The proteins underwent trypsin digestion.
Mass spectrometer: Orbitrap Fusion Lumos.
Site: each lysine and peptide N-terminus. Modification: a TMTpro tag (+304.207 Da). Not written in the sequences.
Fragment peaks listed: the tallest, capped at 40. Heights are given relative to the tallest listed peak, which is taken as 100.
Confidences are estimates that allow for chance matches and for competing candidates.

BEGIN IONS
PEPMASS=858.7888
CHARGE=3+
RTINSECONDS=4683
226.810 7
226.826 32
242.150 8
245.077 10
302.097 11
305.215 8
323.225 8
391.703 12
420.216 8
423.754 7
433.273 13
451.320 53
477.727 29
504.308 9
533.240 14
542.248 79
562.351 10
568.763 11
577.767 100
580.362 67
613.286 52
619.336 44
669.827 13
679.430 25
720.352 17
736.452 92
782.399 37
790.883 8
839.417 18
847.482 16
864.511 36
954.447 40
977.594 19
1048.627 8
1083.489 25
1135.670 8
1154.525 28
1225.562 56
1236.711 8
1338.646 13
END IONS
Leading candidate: QADYGDEAALTSALQGVEK
P(correct): 99%
Modified residues: only the fixed ones
Formula: C99[13C]14H182N24[15N]4O39
Calculated mass: 2573.3470 Da
Precursor mass error: -0.9 ppm
Matched intensity: 63%
Bond coverage: 18 of 18
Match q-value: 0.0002
Measured neutral mass: 2573.345 Da
Order not fixed by the main ion series: none
Ion assignments:
ion	m/z
y1	451.320
y2	580.362
y3	679.430
y4	736.452
y5	864.511
y6	977.594
y7	1048.627
y8	1135.670
y9	1236.711
b1	433.273
b2	504.308
b3	619.336
b4	782.399
b5	839.417
b6	954.447
b7	1083.489
b8	1154.525
b9	1225.562
b10	1338.646
y2-H2O	562.351
y5-NH3	847.482
y5-H2O^2	423.754
internal LQ	242.150
internal DE	245.077
internal GDE	302.097
whole tag	305.215